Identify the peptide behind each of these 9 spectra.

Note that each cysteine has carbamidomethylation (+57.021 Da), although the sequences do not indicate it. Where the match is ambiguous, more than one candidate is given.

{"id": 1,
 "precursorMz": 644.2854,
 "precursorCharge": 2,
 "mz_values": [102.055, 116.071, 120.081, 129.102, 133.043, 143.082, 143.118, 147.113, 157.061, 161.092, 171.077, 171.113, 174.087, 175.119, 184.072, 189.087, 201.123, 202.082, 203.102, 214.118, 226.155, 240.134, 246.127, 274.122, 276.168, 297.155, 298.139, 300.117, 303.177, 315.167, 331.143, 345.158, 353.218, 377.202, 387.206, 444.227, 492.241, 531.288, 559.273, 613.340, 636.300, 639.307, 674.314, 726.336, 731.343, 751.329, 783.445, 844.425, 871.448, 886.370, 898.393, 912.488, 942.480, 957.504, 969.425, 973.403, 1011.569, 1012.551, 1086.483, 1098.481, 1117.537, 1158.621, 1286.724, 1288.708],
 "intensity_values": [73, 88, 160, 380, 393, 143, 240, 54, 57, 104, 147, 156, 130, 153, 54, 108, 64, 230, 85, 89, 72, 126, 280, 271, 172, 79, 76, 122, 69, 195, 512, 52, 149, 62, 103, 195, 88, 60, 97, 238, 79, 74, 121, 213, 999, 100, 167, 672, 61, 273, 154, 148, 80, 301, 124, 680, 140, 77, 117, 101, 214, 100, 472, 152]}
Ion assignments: 175.119 (y1) | 276.168 (y2) | 492.241 (y4) | 639.307 (y5) | 726.336 (y6) | 886.370 (y7) | 973.403 (y8) | 1086.483 (y9) | 202.082 (b2) | 315.167 (b3) | 184.072 (b2-H2O) | 297.155 (b3-H2O) | 298.139 (b3-NH3) | 174.087 (a2) | 102.055 (E immonium) | 120.081 (F immonium) | 133.043 (C(cam) immonium)
Possible peptides: {"NSLSCSFSETR": "high, 99%"}
Backbone bonds with an ion: 8 of 10

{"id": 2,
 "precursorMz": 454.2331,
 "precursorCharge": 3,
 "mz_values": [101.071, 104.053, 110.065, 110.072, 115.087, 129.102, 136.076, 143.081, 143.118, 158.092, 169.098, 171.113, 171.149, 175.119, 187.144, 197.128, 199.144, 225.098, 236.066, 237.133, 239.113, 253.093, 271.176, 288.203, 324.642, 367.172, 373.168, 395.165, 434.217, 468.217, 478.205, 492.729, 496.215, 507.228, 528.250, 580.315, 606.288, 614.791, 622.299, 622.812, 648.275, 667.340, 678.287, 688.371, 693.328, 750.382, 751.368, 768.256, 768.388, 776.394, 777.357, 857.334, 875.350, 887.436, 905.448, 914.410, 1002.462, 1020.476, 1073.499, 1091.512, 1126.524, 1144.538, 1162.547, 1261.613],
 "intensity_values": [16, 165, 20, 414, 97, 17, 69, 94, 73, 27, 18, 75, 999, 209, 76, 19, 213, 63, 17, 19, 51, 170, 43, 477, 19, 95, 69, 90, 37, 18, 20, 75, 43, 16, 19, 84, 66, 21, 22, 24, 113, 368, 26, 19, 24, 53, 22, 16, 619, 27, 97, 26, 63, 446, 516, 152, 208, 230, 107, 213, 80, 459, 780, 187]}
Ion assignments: 175.119 (y1) | 288.203 (y2) | 580.315 (y4) | 667.340 (y5) | 768.388 (y6) | 905.448 (y7) | 1020.476 (y8) | 1091.512 (y9) | 1162.547 (y10) | 1261.613 (y11) | 199.144 (b2) | 1073.499 (b10) | 158.092 (y1-NH3) | 271.176 (y2-NH3) | 750.382 (y6-H2O) | 751.368 (y6-NH3) | 887.436 (y7-H2O) | 1002.462 (y8-H2O) | 1144.538 (y10-H2O) | 171.149 (a2) | 115.087 (AA-CO internal) | 143.081 (AA internal) | 143.118 (VA-CO internal) | 171.113 (VA internal) | 225.098 (DH-CO internal) | 239.113 (HT internal) | 253.093 (DH internal) | 395.165 (AADH internal) | 110.072 (H immonium) | 136.076 (Y immonium)
Possible peptides: {"VVAADHTSYELR": "high, 99%"}
Backbone bonds with an ion: 10 of 11

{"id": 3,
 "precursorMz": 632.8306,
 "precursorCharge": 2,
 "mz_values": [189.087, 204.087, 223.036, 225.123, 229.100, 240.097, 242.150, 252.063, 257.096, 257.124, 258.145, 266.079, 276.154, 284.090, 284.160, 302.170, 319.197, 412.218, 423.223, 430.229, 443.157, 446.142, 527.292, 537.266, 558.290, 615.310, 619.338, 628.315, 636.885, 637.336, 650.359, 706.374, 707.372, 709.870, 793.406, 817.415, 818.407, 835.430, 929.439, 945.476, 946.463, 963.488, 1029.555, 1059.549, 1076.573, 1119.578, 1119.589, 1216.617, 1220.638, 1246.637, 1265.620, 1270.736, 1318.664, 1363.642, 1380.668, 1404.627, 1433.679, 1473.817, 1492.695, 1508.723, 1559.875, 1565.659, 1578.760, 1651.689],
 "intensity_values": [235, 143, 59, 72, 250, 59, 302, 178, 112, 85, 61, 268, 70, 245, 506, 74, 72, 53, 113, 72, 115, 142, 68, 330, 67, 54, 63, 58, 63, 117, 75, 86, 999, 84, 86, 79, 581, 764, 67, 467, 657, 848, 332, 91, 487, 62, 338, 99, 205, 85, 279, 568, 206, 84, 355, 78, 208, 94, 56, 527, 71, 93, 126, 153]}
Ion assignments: 276.154 (y2) | 423.223 (y3) | 537.266 (y4) | 707.372 (y6) | 835.430 (y7) | 963.488 (y8) | 1076.573 (y9) | 189.087 (b2) | 302.170 (b3) | 430.229 (b4) | 558.290 (b5) | 615.310 (b6) | 258.145 (y2-H2O) | 817.415 (y7-H2O) | 818.407 (y7-NH3) | 945.476 (y8-H2O) | 946.463 (y8-NH3) | 1059.549 (y9-NH3) | 284.160 (b3-H2O) | 412.218 (b4-H2O) | 242.150 (IQ internal) | 257.124 (QQ internal)
Possible peptides: {"STIQQGINFEK": "high, 99%"}
Backbone bonds with an ion: 8 of 10

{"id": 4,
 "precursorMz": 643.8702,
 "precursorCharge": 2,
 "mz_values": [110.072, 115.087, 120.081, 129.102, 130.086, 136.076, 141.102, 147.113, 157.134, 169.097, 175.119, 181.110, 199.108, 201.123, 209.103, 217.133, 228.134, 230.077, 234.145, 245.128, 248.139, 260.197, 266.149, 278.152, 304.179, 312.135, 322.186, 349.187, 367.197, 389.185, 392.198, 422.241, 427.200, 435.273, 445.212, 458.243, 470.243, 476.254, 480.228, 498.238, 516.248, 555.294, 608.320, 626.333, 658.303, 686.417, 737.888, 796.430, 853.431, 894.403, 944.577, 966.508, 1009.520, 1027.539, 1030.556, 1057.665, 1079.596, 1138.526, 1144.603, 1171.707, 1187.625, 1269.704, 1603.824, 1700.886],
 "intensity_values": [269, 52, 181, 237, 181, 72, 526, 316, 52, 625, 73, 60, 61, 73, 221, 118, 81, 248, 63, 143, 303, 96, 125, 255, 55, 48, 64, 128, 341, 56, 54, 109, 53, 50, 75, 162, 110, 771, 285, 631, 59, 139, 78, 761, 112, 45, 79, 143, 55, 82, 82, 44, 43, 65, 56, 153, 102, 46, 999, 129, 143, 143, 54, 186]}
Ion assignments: 147.113 (y1) | 260.197 (y2) | 944.577 (y8) | 1057.665 (y9) | 1171.707 (y10) | 230.077 (b2) | 1027.539 (b9) | 129.102 (y1-H2O) | 130.086 (y1-NH3) | 1009.520 (b9-H2O)
Possible peptides: {"DNLNDKLTLIK": "fairly high, 90%"}
Backbone bonds with an ion: 5 of 10

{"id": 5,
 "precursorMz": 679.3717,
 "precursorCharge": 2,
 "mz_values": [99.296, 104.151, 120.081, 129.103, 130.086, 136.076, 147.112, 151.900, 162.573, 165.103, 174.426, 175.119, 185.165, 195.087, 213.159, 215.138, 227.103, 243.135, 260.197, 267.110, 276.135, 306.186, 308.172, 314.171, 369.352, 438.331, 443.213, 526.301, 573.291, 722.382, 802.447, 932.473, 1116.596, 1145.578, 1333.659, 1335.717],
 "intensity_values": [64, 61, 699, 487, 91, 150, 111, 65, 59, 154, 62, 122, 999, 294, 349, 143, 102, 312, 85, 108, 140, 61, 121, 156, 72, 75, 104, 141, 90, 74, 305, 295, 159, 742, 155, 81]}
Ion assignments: 147.112 (y1) | 260.197 (y2) | 526.301 (y4) | 802.447 (y6) | 1145.578 (y9) | 573.291 (y9^2+) | 213.159 (b2) | 443.213 (b4) | 129.103 (y1-H2O) | 130.086 (y1-NH3) | 185.165 (a2) | 215.138 (EL-CO internal) | 243.135 (EL internal) | 267.110 (HE internal) | 136.076 (Y immonium)
Possible peptides: {"LVDDLYLHELK": "high, 99%"}
Backbone bonds with an ion: 6 of 10

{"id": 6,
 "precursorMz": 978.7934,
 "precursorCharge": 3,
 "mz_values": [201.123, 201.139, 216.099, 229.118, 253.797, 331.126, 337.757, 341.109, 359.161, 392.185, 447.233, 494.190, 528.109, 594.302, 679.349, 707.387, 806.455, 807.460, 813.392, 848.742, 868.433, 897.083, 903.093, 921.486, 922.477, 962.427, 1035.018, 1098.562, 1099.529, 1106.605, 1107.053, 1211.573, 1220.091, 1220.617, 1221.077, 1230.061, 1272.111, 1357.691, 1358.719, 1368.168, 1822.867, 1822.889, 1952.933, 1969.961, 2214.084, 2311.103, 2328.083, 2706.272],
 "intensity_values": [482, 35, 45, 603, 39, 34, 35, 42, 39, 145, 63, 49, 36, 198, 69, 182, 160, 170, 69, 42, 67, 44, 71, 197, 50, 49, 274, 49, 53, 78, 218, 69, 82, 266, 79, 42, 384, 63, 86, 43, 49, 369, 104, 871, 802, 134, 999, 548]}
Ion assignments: 447.233 (y4) | 594.302 (y5) | 707.387 (y6) | 806.455 (y7) | 921.486 (y8) | 1106.605 (y10) | 1220.617 (y11) | 1357.691 (y12) | 679.349 (y12^2+) | 868.433 (y15^2+) | 1822.889 (y16) | 1969.961 (y17) | 1035.018 (y18^2+) | 1107.053 (y20^2+) | 2328.083 (y21) | 1272.111 (y23^2+) | 2706.272 (y24) | 229.118 (b2) | 392.185 (b3) | 1952.933 (y17-NH3) | 2311.103 (y21-NH3) | 1220.091 (y22-NH3^2+) | 201.123 (a2) | 216.099 (SQ internal) | 331.126 (SQD internal) | 359.161 (DGSV internal) | 494.190 (YSQD internal)
Possible peptides: {"VEYSQDGSVFSSYQHNGKDVIFTGNR": "high, 99%"}
Backbone bonds with an ion: 16 of 25

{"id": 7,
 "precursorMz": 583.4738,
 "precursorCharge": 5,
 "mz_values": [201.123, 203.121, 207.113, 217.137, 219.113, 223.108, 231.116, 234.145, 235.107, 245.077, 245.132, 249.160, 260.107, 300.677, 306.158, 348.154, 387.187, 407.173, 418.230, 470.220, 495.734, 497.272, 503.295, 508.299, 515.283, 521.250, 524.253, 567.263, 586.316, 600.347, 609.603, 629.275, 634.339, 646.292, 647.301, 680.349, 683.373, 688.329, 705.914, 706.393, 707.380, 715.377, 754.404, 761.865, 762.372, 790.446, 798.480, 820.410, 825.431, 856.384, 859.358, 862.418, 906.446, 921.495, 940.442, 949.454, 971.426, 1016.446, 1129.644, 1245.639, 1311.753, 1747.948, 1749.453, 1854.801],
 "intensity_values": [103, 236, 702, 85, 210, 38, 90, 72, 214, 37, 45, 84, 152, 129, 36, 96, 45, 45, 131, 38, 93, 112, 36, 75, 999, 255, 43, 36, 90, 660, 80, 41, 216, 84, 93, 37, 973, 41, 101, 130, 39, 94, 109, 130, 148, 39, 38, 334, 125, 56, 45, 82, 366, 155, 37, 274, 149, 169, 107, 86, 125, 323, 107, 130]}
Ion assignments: 234.145 (y2) | 418.230 (y4) | 515.283 (y5) | 586.316 (y6) | 683.373 (y7) | 754.404 (y8) | 825.431 (y9) | 688.329 (y13^2+) | 761.865 (y14^2+) | 235.107 (b2) | 497.272 (y5-H2O) | 207.113 (a2) | 762.372 (y14^2+ isotope)
Possible peptides: {"AYLSAHDAFNDWFEHFHAAPAPPSSK": "fairly high, 90%"}
Backbone bonds with an ion: 10 of 25

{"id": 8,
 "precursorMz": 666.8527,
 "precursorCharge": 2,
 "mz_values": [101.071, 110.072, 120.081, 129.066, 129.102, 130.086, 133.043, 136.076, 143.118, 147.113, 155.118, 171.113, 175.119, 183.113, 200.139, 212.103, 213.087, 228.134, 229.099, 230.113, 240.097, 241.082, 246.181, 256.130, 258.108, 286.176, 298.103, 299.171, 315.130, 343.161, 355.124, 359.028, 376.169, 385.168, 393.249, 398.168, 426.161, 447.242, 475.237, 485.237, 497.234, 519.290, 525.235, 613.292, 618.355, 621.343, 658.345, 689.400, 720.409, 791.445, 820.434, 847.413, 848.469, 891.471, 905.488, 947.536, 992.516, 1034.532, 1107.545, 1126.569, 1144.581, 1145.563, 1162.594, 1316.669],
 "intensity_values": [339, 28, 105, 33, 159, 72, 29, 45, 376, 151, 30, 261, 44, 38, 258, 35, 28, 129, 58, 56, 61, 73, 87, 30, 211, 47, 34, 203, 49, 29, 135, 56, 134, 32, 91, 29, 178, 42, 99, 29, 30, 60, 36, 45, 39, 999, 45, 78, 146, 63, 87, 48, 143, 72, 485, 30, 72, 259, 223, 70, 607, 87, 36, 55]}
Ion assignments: 147.113 (y1) | 246.181 (y2) | 393.249 (y3) | 621.343 (y5) | 720.409 (y6) | 791.445 (y7) | 848.469 (y8) | 905.488 (y9) | 1034.532 (y10) | 1162.594 (y11) | 171.113 (b2) | 299.171 (b3) | 485.237 (b5) | 613.292 (b7) | 129.102 (y1-H2O) | 130.086 (y1-NH3) | 1144.581 (y11-H2O) | 1145.563 (y11-NH3) | 525.235 (b6-NH3) | 143.118 (a2) | 658.345 (prec-NH3^2+) | 129.066 (GA internal) | 200.139 (VQ-CO internal) | 228.134 (VQ internal) | 229.099 (PM internal) | 230.113 (QE-CO internal) | 240.097 (QE-H2O internal) | 258.108 (QE internal) | 315.130 (QEG internal) | 376.169 (PMF internal) | 475.237 (VPMF internal) | 101.071 (Q immonium) | 120.081 (F immonium)
Possible peptides: {"AVQEGGAVPMFVK": "high, 99%"}
Backbone bonds with an ion: 10 of 12

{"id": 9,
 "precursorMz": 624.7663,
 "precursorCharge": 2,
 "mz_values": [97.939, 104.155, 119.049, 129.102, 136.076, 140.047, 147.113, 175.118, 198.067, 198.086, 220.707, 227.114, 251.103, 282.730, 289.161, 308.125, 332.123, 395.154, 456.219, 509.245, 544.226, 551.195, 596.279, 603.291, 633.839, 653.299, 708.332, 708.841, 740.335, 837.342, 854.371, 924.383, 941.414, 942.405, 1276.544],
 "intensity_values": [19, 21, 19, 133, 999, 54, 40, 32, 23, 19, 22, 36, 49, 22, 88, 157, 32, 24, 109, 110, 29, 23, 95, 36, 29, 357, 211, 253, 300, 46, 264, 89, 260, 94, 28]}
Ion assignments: 175.118 (y1) | 289.161 (y3) | 509.245 (y5) | 596.279 (y6) | 653.299 (y7) | 740.335 (y8) | 854.371 (y9) | 941.414 (y10) | 308.125 (b3) | 395.154 (b4) | 837.342 (y9-NH3) | 924.383 (y10-NH3) | 544.226 (y11-NH3^2+) | 251.103 (YS internal) | 136.076 (Y immonium)
Possible peptides: {"SGYSNSGSGYGGR": "high, 99%"}
Backbone bonds with an ion: 8 of 12

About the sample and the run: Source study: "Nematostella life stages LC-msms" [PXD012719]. Sample species: Nematostella vectensis. Protein digestion was performed with trypsin. What were the spectra measured on? Q Exactive. Processing: isotope clusters collapsed and converted to charge 1; other peaks left as measured.